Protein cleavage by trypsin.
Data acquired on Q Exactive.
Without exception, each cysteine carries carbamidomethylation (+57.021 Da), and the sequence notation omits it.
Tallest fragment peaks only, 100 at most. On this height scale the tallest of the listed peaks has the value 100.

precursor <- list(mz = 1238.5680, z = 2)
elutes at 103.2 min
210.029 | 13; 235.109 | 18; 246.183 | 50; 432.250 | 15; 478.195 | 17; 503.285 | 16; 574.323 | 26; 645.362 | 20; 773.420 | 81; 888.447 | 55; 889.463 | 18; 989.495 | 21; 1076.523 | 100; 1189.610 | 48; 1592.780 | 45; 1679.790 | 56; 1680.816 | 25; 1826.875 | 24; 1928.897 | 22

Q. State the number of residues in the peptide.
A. Peptide length = 26 residues.

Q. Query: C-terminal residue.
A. Lysine (K).

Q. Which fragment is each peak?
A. 235.109 is b2+; 246.183 is y2+; 432.250 is y4+; 478.195 is b5+; 503.285 is y5+; 574.323 is y6+; 645.362 is y7+; 773.420 is y9+; 888.447 is y10+; 989.495 is y11+; 1076.523 is y12+; 1189.610 is y13+; 1592.780 is y17+; 1679.790 is y18+; 1826.875 is y19+

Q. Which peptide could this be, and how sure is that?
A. AYADGATFSGTNMLSTN[Deamidated]GAAAAADVK
Confidence: high

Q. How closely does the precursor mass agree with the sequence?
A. The error is -0.4 ppm relative to the theoretical m/z of 1238.5685.

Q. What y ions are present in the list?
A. y2, y4, y5, y6, y7, y9, y10, y11, y12, y13, y17, y18 and y19.

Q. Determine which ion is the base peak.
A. The peak at m/z 1076.523 is assigned to y12+, which represents the last 12 residues (STNGAAAAADVK), charge 1+.